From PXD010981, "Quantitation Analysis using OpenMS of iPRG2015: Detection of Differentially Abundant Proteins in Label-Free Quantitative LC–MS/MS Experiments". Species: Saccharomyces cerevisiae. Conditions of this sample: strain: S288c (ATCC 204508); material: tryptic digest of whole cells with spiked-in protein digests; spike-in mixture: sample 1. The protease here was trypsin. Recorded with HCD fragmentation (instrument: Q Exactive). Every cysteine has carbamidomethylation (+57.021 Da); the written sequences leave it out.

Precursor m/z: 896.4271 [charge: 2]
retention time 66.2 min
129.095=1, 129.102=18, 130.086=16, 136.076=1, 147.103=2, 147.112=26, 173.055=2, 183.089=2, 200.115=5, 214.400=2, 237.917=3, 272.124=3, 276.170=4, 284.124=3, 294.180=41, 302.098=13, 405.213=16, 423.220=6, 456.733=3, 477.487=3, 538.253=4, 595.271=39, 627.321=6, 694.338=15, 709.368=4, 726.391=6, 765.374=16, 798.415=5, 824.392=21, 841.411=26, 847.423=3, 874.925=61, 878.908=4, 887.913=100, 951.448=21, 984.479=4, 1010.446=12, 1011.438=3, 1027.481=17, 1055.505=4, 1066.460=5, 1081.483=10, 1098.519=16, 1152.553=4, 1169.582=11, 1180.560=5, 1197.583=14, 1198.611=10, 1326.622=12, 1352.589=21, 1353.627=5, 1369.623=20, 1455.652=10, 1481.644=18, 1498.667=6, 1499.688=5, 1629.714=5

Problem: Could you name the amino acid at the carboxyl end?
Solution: Lysine, symbol K.

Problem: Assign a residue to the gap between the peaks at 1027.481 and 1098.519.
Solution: Gap 71.038: alanine (A), residue mass 71.037.

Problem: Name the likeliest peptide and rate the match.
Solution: (+43.01)-RIGQEVDGEAVGDEFK
P(correct): 0.85
Other possibilities: another sequence or form (prob. 0.15)

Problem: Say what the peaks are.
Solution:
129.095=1 [?], 129.102=18 [y1-H2O], 130.086=16 [y1-NH3], 136.076=1 [?], 147.103=2 [?], 147.112=26 [y1], 173.055=2 [int. DG], 183.089=2 [?], 200.115=5 [b1], 214.400=2 [?], 237.917=3 [?], 272.124=3 [int. VDG], 276.170=4 [y2-H2O], 284.124=3 [?], 294.180=41 [y2], 302.098=13 [int. DGE], 405.213=16 [y3-H2O], 423.220=6 [y3], 456.733=3 [?], 477.487=3 [?], 538.253=4 [y4], 595.271=39 [y5], 627.321=6 [b5], 694.338=15 [y6], 709.368=4 [b6-NH3], 726.391=6 [b6], 765.374=16 [y7], 798.415=5 [?], 824.392=21 [b7-NH3], 841.411=26 [b7], 847.423=3 [?], 874.925=61 [?], 878.908=4 [?], 887.913=100 [precursor-NH3(2+)], 951.448=21 [y9], 984.479=4 [?], 1010.446=12 [b9-NH3], 1011.438=3 [?], 1027.481=17 [b9], 1055.505=4 [?], 1066.460=5 [y10], 1081.483=10 [b10-NH3], 1098.519=16 [b10], 1152.553=4 [?], 1169.582=11 [a11], 1180.560=5 [b11-NH3], 1197.583=14 [b11], 1198.611=10 [?], 1326.622=12 [?], 1352.589=21 [b13-NH3], 1353.627=5 [?], 1369.623=20 [b13], 1455.652=10 [?], 1481.644=18 [b14-NH3], 1498.667=6 [b14], 1499.688=5 [?], 1629.714=5 [?]

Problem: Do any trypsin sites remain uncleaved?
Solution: missed=1; after R1.

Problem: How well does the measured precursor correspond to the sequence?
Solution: Compared with the calculated m/z (896.4290), the error amounts to -2.2 ppm.